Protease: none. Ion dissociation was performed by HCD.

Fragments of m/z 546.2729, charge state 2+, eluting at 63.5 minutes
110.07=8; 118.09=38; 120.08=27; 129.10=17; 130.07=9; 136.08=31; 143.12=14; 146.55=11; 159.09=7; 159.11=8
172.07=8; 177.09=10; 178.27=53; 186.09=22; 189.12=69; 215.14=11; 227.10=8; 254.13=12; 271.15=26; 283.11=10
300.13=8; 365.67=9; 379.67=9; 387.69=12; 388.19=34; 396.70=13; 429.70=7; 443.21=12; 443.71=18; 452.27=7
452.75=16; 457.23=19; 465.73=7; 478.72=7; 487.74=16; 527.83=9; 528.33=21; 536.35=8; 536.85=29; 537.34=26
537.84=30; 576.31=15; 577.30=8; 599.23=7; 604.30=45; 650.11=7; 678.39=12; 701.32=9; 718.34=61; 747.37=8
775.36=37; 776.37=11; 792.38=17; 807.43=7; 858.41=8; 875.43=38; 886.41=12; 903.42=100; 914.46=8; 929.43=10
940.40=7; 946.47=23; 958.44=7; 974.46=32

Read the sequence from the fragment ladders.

Since the precursor at m/z 546.2729 has charge 2+, its neutral mass is 1090.531 Da.

b series, N-terminal residue first, counted from a proton (1.007):
b2 271.15: +270.14 = a gap, perhaps N + R
b3 457.23: +186.08 = W
b4 604.30: +147.07 = F
b5 718.34: +114.04 = N
b6 775.36: +57.02 = G
b7 903.42: +128.06 = Q
b8 974.46: +71.04 = A
Between the last b ion and the whole peptide (MH+ - H2O): 99.07 = V

The steps fix {270.14}WFNGQAV, where a mass stands for residues that they leave open.

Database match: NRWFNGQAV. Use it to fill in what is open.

270.14 Da is NR, whose residues add up to 270.144.
Peptide mass: 1090.531 Da (calculated).

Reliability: 0.99
Peaks accounted for: {"y1": 118.09, "y2": 189.12, "b2": 271.15, "b3": 457.23, "b4": 604.30, "b5": 718.34, "b6": 775.36, "b6²⁺": 388.19, "b7": 903.42, "b8": 974.46, "b8²⁺": 487.74, "b2-NH3": 254.13, "b5-NH3": 701.32, "b6-NH3²⁺": 379.67, "b7-H2O²⁺": 443.21, "a4": 576.31, "a6": 747.37, "a7": 875.43, "a8": 946.47, "NG internal": 172.07, "GQ internal": 186.09, "NGQ internal": 300.13, "imm F": 120.08, "imm W": 159.09}